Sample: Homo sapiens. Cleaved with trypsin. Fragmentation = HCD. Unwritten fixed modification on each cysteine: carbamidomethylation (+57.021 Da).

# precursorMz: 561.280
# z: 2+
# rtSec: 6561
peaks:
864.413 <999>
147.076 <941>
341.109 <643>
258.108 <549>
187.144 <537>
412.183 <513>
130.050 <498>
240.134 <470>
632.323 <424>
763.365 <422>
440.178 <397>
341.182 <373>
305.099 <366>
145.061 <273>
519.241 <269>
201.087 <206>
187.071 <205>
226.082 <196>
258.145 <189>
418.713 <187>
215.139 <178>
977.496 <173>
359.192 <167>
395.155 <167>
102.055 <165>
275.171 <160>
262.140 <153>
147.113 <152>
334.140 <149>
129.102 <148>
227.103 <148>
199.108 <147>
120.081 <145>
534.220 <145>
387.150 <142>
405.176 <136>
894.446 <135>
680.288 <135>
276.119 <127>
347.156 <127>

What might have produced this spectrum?
(carb)-TITMLDEQK 99%

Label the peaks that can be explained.
147.113: y1 +K, 275.171: y2 +Q, 519.241: y4 +DE, 632.323: y5 +L, 763.365: y6 +M, 864.413: y7 +T, 977.496: y8 +I, 145.061: b1 +(carb)-T, 258.145: b2 +I, 359.192: b3 +T, 129.102: y1-H2O, 240.134: b2-H2O, 341.182: b3-H2O, 102.055: immonium E